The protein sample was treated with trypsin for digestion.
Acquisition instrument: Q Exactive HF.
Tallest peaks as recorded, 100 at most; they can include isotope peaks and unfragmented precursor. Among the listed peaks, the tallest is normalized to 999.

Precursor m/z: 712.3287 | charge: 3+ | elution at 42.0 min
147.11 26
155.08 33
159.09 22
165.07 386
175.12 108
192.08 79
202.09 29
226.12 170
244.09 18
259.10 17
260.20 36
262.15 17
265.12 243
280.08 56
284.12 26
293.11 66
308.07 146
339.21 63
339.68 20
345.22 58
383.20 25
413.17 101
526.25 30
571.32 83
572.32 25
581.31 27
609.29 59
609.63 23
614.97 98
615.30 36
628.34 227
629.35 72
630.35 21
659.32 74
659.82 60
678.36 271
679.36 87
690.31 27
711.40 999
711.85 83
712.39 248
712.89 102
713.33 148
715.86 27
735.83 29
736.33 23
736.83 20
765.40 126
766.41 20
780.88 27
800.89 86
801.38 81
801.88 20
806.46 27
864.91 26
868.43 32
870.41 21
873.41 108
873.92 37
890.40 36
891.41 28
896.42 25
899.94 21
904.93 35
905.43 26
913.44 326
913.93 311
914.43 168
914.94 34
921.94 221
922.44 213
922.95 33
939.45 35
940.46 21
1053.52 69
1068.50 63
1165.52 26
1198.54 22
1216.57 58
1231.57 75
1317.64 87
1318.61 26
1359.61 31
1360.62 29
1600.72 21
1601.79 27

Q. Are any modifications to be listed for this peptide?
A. Yes: carbamidomethylation on C11.

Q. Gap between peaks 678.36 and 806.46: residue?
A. The gap is 128.10, which matches lysine (K), residue mass 128.09.

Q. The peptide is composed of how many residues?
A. 18 amino acid residues.

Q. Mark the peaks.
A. 155.08 internal-PG | 175.12 y1+ | 259.10 internal-EE | 262.15 y2+ | 265.12 a2+ | 284.12 internal-EPG | 293.11 b2+ | 339.68 y6++ | 413.17 internal-EPGE | 526.25 internal-PGEEI | 581.31 y5+ | 614.97 y16+++ | 615.30 y16+++ iso1 | 659.32 y11++ | 659.82 y11++ iso1 | 678.36 y6+ | 679.36 y6+ iso1 | 715.86 y12++ | 806.46 y7+ | 864.91 y15-NH3++ | 873.41 y15++ | 873.92 y15++ iso1 | 913.44 y16-NH3++ | 913.93 y16-NH3++ iso1 | 914.43 y16-NH3++ iso2 | 914.94 y16-NH3++ iso3 | 921.94 y16++ | 922.44 y16++ iso1 | 1053.52 y9+ | 1216.57 y10+ | 1317.64 y11+

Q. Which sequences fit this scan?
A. YEPGEEITYSC[Carbamidomethyl]KPGYVSR (0.99)